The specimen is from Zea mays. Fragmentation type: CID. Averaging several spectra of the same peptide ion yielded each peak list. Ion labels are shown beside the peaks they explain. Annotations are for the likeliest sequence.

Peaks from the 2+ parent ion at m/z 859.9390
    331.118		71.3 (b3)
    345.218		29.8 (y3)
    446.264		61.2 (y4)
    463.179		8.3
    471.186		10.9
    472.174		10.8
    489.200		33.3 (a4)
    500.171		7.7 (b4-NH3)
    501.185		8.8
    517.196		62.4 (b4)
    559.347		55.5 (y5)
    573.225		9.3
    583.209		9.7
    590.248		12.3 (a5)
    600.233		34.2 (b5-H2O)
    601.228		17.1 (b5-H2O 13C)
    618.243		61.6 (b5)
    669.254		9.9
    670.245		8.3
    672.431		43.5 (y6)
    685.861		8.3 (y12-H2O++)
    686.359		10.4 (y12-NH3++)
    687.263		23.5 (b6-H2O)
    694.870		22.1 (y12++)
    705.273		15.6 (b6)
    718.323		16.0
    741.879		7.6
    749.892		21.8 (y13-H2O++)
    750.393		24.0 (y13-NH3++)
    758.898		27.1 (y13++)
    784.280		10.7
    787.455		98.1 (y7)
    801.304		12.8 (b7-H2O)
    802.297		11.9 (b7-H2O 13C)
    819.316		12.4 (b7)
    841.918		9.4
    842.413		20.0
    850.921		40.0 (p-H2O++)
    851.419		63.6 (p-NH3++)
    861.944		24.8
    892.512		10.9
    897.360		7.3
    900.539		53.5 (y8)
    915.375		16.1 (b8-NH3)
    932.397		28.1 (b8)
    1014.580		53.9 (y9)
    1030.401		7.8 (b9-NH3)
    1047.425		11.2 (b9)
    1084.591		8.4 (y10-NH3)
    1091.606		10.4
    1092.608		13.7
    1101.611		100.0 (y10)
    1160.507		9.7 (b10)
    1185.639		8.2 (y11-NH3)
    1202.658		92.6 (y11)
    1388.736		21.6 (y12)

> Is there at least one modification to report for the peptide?
No modification to report.

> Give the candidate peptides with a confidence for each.
SDQWTSNLDLLTGLR (99%)

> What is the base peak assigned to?
The peak at m/z 1101.611 belongs to y10, i.e. the last 10 residues (SNLDLLTGLR), charge 1+.